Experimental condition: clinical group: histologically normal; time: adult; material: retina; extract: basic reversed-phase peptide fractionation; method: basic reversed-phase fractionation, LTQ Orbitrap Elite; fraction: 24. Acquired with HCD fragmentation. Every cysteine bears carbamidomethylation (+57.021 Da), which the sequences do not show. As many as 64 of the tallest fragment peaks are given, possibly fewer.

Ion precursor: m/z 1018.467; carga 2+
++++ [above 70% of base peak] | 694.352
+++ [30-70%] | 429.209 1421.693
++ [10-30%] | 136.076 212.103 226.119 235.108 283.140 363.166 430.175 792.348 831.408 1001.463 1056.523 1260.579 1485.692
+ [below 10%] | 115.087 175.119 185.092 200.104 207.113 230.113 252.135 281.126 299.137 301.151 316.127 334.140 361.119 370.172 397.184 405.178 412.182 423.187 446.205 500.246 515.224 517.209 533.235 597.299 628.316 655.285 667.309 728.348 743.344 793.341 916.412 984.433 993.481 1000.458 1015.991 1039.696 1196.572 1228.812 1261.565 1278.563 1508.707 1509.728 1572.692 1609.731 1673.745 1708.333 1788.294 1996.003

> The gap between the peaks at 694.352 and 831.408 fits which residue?
Observed difference: 137.056. Matching residue: histidine (H). Residue mass: 137.059.

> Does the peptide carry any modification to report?
Yes. Present: oxidation on M9.

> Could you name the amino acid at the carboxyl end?
It is glutamine (Q).

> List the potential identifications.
{"YAQTSPQGM(+15.99)PQHPPAPQGQ": "99%"}

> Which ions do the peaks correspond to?
y4 (429.21); y5 +A (500.25); y6 +P (597.30); y7 +P (694.35); y8 +H (831.41); y10 +PQ (1056.52); y12 +GM(+15.99) (1260.58); y14 +PQ (1485.69); y14^2 (743.34); b2 +YA (235.11); b3 +Q (363.17); y4-NH3 (412.18); y12-CH4SO (1196.57); y14-CH4SO (1421.69); b4-H2O (446.21); b5-H2O (533.24); b9-CH4SO (916.41); a2 (207.11); int. SP (185.09); int. AQ (200.10); int. QT-H2O (212.10); int. PQ (226.12); int. QT (230.11); int. PQG (283.14); int. AQT (301.15); int. SPQG (370.17); int. PQGM(+15.99) (430.18); int. PQHPPA (628.32); int. PQGM(+15.99)PQ (655.29); imm Y (136.08)

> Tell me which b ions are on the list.
b2 and b3.